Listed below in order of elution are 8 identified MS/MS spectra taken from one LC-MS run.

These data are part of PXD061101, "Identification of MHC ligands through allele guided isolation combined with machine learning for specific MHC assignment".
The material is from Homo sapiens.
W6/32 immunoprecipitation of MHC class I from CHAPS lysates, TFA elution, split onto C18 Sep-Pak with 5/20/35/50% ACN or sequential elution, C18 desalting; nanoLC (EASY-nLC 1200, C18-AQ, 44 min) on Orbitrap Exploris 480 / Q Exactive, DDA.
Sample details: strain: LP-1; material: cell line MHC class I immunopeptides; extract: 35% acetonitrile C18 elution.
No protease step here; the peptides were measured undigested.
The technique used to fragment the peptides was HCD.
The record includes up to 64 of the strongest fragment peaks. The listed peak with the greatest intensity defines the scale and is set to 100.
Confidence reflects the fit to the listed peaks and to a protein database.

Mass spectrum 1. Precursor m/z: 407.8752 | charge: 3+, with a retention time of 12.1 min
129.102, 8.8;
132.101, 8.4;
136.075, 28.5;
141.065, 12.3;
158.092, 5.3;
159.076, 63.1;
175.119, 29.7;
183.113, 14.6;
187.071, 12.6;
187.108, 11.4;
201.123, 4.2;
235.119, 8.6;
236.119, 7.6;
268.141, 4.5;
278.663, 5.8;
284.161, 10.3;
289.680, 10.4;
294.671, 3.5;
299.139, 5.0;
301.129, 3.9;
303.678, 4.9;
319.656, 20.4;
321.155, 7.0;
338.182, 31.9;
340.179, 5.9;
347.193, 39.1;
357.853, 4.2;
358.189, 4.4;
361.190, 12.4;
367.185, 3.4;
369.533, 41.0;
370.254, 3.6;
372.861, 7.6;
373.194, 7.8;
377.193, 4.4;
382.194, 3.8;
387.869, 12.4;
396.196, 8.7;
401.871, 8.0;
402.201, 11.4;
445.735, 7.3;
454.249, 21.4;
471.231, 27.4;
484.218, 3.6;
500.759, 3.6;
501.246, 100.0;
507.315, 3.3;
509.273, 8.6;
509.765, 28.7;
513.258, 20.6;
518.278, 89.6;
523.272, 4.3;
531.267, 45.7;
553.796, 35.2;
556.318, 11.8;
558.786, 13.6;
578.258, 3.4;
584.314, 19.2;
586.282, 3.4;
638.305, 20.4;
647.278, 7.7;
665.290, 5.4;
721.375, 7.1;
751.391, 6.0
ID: DAQRLHYYR
Chance of being right: 99%
Modified residues: none
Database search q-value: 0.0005
Species: Homo sapiens
Observed mass: 1220.604 Da
Stretches of unproven order: none
Assignments: 175.119 y1, 338.182 y2, 501.246 y3, 638.305 y4, 319.656 y4^2, 751.391 y5, 454.249 y6^2, 518.278 y7^2, 553.796 y8^2, 369.533 y8^3, 187.071 b2, 471.231 b4, 236.119 b4^2, 584.314 b5, 721.375 b6, 361.190 b6^2, 158.092 y1-17, 321.155 y2-17, 484.218 y3-17, 445.735 y6-17^2, 509.765 y7-17^2, 159.076 a2, 556.318 a5, 401.871 parent-18^3, 402.201 parent-17^3, 301.129 internal HY, 136.075 imm Y

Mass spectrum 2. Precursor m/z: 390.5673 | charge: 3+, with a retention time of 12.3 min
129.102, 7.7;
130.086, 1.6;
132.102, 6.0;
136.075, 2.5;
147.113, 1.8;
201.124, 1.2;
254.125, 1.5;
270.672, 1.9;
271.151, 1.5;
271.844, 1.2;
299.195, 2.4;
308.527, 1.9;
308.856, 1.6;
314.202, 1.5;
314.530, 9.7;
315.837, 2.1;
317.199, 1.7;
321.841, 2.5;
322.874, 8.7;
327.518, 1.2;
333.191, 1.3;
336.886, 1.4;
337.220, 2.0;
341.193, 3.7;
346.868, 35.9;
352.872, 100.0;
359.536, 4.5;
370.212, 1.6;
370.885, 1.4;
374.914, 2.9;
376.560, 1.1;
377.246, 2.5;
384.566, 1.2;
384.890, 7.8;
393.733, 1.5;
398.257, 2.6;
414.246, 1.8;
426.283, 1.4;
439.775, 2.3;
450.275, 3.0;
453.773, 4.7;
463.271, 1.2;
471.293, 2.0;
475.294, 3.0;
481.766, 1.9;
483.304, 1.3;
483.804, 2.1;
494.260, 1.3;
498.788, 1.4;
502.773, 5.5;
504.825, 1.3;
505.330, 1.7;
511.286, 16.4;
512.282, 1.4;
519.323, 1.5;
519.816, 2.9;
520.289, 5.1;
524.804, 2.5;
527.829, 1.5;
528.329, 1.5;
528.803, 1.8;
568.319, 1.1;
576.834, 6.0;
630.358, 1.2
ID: NRIRVRQDL
Chance of being right: 99%
Modified residues: none
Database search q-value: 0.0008
Species: Homo sapiens
Observed mass: 1168.680 Da
Stretches of unproven order: V5-R6, Q7-D8
Assignments: 132.102 y1, 630.358 y5, 393.733 y6^2, 450.275 y7^2, 528.329 y8^2, 271.151 b2, 270.672 b4^2, 398.257 b6^2, 519.323 y8-18^2, 519.816 y8-17^2, 254.125 b2-17, 453.773 b7-17^2, 511.286 b8-17^2, 384.566 parent-18^3, 384.890 parent-17^3

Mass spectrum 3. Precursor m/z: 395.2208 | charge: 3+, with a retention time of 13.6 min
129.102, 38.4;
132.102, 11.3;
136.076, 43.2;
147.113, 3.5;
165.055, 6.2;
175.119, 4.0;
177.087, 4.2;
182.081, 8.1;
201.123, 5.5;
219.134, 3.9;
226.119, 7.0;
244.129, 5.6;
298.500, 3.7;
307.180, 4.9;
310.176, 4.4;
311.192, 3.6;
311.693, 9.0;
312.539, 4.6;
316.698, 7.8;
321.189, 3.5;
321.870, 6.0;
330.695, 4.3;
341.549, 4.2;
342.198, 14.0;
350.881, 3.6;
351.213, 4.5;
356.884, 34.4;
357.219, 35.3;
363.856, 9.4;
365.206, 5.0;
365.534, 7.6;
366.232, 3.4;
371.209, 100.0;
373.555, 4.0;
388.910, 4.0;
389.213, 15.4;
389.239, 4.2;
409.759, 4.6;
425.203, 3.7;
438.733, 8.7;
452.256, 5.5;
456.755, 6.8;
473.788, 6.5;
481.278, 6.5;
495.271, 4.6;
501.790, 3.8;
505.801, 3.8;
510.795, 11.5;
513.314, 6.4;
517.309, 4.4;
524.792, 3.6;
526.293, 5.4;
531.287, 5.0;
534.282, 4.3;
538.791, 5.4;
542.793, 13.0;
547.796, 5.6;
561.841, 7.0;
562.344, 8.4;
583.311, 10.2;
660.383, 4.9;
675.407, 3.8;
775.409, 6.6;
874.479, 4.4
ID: VERKFVDKY
Chance of being right: 99%
Modified residues: none
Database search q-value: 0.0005
Species: Homo sapiens
Observed mass: 1182.641 Da
Stretches of unproven order: E2-K4
Assignments: 182.081 y1, 310.176 y2, 425.203 y3, 542.793 y8^2, 513.314 b4, 660.383 b5, 330.695 b5^2, 874.479 b7, 501.790 b8^2, 534.282 y8-17^2, 201.123 a2, 136.076 imm Y

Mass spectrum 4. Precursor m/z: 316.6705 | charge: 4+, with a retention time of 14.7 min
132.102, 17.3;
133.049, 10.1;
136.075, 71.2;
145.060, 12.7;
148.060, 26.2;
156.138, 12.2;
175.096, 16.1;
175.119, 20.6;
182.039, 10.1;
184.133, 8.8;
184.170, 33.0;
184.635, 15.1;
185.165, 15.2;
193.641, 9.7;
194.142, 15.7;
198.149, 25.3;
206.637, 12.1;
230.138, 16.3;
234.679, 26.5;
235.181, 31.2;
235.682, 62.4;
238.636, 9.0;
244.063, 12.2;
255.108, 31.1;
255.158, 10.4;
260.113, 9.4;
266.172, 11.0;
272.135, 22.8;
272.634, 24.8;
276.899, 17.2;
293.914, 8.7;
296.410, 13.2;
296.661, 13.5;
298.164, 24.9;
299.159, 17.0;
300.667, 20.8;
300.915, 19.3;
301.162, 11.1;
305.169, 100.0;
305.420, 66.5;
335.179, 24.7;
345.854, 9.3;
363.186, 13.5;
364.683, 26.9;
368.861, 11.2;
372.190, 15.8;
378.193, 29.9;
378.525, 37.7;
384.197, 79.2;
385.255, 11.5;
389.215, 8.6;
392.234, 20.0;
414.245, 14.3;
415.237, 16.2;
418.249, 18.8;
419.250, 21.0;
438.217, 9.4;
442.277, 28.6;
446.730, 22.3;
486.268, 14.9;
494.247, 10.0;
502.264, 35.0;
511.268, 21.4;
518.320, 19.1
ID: DRYHRFKEL
Chance of being right: 99%
Modified residues: none
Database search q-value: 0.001
Species: Homo sapiens
Observed mass: 1262.653 Da
Stretches of unproven order: D1-R2, H4-R5
Assignments: 132.102 y1, 415.237 y6^2, 272.135 b2, 364.683 b5^2, 438.217 b6^2, 502.264 b7^2, 335.179 b7^3, 378.193 b8^3, 255.108 b2-17, 136.075 imm Y, 378.525 b8^3 iso1

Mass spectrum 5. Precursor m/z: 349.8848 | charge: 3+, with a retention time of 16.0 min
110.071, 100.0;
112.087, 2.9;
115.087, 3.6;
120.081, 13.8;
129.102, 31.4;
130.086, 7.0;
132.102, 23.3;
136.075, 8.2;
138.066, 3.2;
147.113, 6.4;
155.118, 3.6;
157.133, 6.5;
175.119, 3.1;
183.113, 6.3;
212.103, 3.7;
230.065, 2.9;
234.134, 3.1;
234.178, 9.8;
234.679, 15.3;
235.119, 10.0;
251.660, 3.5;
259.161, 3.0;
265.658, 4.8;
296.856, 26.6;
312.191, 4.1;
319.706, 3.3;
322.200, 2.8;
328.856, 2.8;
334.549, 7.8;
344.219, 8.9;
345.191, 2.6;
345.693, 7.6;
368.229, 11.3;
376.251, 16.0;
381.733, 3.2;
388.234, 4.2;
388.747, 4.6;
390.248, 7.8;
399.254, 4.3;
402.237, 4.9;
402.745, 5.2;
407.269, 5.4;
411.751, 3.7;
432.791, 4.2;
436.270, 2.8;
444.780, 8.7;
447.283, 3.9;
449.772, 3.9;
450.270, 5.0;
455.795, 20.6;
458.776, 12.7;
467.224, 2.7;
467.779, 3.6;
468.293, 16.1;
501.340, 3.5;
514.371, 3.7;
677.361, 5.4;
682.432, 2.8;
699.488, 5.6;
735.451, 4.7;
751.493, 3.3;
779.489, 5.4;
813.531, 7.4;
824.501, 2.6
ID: HPNGKRLLI
Chance of being right: 99%
Modified residues: none
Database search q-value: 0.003
Species: Homo sapiens
Observed mass: 1046.633 Da
Stretches of unproven order: G4-K5
Assignments: 132.102 y1, 514.371 y4, 699.488 y6, 813.531 y7, 407.269 y7^2, 455.795 y8^2, 235.119 b2, 345.693 b6^2, 402.237 b7^2, 458.776 b8^2, 447.283 y8-17^2, 449.772 b8-18^2, 110.071 imm H, 112.087 imm R-17

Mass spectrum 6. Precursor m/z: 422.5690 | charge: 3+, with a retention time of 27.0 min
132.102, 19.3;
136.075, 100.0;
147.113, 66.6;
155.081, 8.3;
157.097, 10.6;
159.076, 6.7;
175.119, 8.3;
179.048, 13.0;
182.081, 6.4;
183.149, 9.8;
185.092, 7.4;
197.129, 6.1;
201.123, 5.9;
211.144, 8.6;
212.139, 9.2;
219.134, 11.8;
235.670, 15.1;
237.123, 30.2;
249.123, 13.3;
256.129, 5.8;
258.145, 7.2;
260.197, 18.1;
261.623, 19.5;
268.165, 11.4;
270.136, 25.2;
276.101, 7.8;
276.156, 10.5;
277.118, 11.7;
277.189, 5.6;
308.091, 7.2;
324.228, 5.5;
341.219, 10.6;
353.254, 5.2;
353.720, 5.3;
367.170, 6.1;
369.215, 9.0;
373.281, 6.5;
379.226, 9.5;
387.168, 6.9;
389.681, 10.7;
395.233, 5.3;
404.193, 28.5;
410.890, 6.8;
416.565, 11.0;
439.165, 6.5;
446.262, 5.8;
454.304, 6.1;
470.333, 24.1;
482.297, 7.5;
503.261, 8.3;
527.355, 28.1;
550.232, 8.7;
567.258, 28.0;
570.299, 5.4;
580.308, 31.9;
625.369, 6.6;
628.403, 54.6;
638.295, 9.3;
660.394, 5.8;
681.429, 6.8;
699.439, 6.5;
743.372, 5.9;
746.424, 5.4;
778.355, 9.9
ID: KM[+15.9949]QYATGPLLK
Chance of being right: 99%
Modified residues: oxidation on M2
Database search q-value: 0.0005
Species: Homo sapiens
Observed mass: 1264.685 Da
Stretches of unproven order: K1-Q3
Assignments: 147.113 y1, 260.197 y2, 373.281 y3, 470.333 y4, 235.670 y4^2, 527.355 y5, 628.403 y6, 699.439 y7, 404.193 b3, 567.258 b4, 638.295 b5, 681.429 y7-18, 341.219 y7-18^2, 212.139 b2-64, 387.168 b3-17, 503.261 b4-64, 550.232 b4-17, 778.355 b7-18, 389.681 b7-18^2, 416.565 parent-18^3, 155.081 internal GP, 159.076 internal TG, 183.149 internal PL-28, 211.144 internal PL, 256.129 internal TGP, 268.165 internal GPL, 276.101 internal M[+15.9949]Q, 324.228 internal PLL, 369.215 internal TGPL, 439.165 internal M[+15.9949]QY, 136.075 imm Y

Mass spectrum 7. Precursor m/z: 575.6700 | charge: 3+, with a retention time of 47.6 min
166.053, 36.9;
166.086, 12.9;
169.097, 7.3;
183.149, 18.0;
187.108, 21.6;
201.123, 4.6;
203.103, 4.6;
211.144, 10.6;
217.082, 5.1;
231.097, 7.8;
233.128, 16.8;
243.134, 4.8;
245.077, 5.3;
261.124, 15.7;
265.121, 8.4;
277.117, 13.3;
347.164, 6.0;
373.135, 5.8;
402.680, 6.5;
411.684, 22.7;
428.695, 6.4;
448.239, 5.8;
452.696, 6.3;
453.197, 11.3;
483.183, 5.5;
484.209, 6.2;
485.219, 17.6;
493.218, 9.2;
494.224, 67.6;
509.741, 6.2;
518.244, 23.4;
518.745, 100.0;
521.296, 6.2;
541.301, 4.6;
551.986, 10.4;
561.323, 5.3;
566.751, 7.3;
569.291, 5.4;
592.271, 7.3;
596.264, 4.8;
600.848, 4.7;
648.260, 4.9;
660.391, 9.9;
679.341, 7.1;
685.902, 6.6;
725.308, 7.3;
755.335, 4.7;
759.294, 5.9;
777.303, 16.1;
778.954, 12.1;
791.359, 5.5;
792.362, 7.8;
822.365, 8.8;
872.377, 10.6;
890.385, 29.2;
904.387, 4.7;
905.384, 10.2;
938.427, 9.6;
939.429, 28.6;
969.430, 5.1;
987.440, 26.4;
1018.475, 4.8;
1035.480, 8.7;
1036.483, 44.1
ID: APSVGIKAANGVVLATEK
Chance of being right: 90%
Modified residues: none
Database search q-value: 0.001
Species: Homo sapiens
Observed mass: 1723.988 Da
Stretches of unproven order: S3-V4, G5-I6, K7-V12, A15-K18
Assignments: 448.239 y4, 561.323 y5, 660.391 y6, 600.848 y12^2, 685.902 y14^2, 778.954 y16^2, 551.986 y17^3, 169.097 b2

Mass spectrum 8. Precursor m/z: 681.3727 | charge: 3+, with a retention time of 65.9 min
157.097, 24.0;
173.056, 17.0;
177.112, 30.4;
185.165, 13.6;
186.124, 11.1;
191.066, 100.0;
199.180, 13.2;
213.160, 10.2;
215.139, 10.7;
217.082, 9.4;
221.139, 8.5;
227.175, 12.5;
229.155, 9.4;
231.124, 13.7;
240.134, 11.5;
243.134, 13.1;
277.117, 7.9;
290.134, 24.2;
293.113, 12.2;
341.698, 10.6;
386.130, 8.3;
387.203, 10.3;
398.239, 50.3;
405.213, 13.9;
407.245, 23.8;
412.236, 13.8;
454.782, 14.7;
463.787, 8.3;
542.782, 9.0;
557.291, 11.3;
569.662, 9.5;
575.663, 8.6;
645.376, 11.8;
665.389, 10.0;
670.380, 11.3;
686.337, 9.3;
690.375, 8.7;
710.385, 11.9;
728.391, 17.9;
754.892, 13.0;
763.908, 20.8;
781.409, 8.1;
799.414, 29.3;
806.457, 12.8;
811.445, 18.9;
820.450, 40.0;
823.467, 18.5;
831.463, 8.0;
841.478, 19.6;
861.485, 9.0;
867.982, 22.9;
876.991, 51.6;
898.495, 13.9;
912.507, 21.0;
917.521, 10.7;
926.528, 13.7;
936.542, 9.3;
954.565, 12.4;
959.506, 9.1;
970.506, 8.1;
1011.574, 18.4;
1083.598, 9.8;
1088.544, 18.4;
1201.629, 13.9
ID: EDKKNIILEEGKEILVGD
Chance of being right: 90%
Modified residues: none
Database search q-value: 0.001
Species: Homo sapiens
Observed mass: 2041.096 Da
Stretches of unproven order: E1-I6, E10-E13, G17-D18
Assignments: 191.066 y2, 290.134 y3, 959.506 y9, 1088.544 y10, 1201.629 y11, 728.391 b6, 841.478 b7, 954.565 b8, 1083.598 b9, 763.908 b13^2, 820.450 b14^2, 876.991 b15^2, 926.528 b16^2, 173.056 y2-18, 710.385 b6-18, 823.467 b7-18, 412.236 b7-18^2, 936.542 b8-18, 690.375 b12-18^2, 754.892 b13-18^2, 811.445 b14-18^2, 867.982 b15-18^2, 917.521 b16-18^2, 217.082 a2, 157.097 internal VG, 185.165 internal LV-28, 186.124 internal GK, 199.180 internal II-28, 213.160 internal LV, 215.139 internal LE-28, 227.175 internal II, 243.134 internal LE